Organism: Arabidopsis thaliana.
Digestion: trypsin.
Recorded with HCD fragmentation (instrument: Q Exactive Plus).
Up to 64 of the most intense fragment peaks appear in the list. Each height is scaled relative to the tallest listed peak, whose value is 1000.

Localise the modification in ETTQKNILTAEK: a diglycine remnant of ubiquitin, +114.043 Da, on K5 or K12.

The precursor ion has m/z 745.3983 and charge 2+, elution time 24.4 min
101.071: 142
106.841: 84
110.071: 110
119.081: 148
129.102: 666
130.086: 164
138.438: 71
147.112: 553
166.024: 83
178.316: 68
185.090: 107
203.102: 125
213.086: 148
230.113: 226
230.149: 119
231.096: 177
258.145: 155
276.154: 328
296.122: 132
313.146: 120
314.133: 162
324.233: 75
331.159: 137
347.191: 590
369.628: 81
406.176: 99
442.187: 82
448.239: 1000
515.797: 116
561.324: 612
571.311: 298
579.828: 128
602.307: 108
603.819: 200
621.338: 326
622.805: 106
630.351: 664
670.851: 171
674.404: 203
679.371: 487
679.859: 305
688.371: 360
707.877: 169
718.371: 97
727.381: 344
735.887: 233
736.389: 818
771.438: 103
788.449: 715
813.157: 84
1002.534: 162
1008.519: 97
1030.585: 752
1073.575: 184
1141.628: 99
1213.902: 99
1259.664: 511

Judged by y3 at 347.191, y4 at 448.239 and y5 at 561.324, the fit is to K5 and not to K12. The modified site is K5, giving ETTQK[GG]NILTAEK.

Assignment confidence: 99%
Assigned peaks:
mz,ion
147.112,y1
276.154,y2
347.191,y3
448.239,y4
561.324,y5
674.404,y6
788.449,y7
1030.585,y8
515.797,y8^2+
579.828,y9^2+
630.351,y10^2+
231.096,b2
129.102,y1-H2O
130.086,y1-NH3
258.145,y2-H2O
1141.628,y9-NH3
571.311,y9-NH3^2+
621.338,y10-H2O^2+
213.086,b2-H2O
314.133,b3-H2O
442.187,b4-H2O
203.102,a2
736.389,p-H2O^2+
230.113,internal TQ
331.159,internal TTQ
101.071,immonium Q